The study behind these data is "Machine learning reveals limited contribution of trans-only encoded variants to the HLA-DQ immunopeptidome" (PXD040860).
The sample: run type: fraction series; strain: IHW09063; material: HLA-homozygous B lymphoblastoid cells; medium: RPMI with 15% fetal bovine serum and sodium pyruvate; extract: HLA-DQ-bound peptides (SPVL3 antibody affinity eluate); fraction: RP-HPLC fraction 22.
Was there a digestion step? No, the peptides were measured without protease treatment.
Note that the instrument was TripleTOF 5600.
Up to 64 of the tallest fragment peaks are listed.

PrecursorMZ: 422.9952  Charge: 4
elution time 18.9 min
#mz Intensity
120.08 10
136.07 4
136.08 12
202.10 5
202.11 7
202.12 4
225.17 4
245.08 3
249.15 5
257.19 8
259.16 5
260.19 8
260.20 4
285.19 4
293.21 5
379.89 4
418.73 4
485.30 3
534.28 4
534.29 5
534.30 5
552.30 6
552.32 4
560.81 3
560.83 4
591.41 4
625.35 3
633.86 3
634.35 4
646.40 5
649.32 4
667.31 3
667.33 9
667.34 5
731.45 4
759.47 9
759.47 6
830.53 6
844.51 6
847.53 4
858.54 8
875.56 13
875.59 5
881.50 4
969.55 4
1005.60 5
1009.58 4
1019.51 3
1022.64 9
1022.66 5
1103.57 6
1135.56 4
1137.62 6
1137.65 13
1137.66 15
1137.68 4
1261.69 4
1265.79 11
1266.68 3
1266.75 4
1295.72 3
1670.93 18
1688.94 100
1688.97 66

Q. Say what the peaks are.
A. 260.19: y2+ | 552.30: y4+ | 667.33: y5+ | 1295.72: y10+ | 875.56: b7+ | 1022.64: b8+ | 1137.65: b9+ | 379.89: b9+++ | 1266.68: b10+ | 633.86: b10++ | 534.29: y4-H2O+ | 649.32: y5-H2O+ | 120.08: b2-H2O++ | 759.47: b6-NH3+ | 858.54: b7-NH3+ | 1005.60: b8-NH3+ | 560.83: b9-NH3++ | 625.35: b10-NH3++ | 418.73: parent-NH3++++ | 1688.94: parent+ | 136.08: immonium Y | 634.35: b10++ 13C

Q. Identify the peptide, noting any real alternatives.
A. KQHLRLVFDEYLK, 99%